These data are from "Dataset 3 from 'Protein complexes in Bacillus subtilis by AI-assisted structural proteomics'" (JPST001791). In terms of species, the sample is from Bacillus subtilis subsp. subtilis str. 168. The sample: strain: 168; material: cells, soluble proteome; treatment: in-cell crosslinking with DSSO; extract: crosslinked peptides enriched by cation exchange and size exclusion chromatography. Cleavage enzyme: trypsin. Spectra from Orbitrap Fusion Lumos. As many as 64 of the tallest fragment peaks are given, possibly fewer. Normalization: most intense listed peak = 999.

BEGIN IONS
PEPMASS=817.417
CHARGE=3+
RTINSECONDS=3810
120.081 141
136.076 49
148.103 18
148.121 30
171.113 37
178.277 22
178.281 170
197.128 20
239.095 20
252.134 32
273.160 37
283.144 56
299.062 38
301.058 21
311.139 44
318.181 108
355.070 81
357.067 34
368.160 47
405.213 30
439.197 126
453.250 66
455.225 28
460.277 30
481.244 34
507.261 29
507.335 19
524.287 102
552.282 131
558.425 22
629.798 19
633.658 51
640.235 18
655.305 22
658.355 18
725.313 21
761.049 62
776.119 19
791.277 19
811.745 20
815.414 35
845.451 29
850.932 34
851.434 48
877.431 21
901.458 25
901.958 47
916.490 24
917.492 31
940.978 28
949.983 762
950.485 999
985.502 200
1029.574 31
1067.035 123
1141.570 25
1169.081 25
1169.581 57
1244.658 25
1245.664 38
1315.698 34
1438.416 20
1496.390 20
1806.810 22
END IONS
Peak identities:
460.277	y(4)
845.451	y(7) +THF
916.490	y(8) +A
1029.574	y(9) +I
1244.658	y(11) +SQ
1315.698	y(12) +A
658.355	y(12)++
815.414	y(15)++ +GQE
850.932	y(16)++ +A
901.458	y(17)++ +T
949.983	y(18)++ +P
985.502	y(19)++ +A
1067.035	y(20)++ +Y
1169.081	y(22)++ +GF
171.113	b(2) +LG
318.181	b(3) +F
481.244	b(4) +Y
552.282	b(5) +A
940.978	y(18)-H2O++
453.250	a(4)
524.287	a(5)
811.745	prec-NH3+++
283.144	int(FY-CO)
311.139	int(FY)
368.160	int(GFY)
439.197	int(GFYA)
455.225	int(PTAGQ)
120.081	imm. F
136.076	imm. Y
851.434	y(16)++ isotope
901.958	y(17)++ isotope
950.485	y(18)++ isotope
1169.581	y(22)++ isotope
1245.664	y(11) isotope
Suggested sequence: LGFYAPTAGQEASQIATHFALEK
Probability: 99%
Formula: C112H168N28O34; Monoisotopic mass: 2449.2278 Da; Matched intensity: 78%; Bonds covered: 14 of 22; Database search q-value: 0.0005; Protein's organism: Bacillus subtilis; Observed mass: 2449.229 Da; Residues whose order the peaks leave open: G9-E11, S13-Q14, T17-F19, A20-K23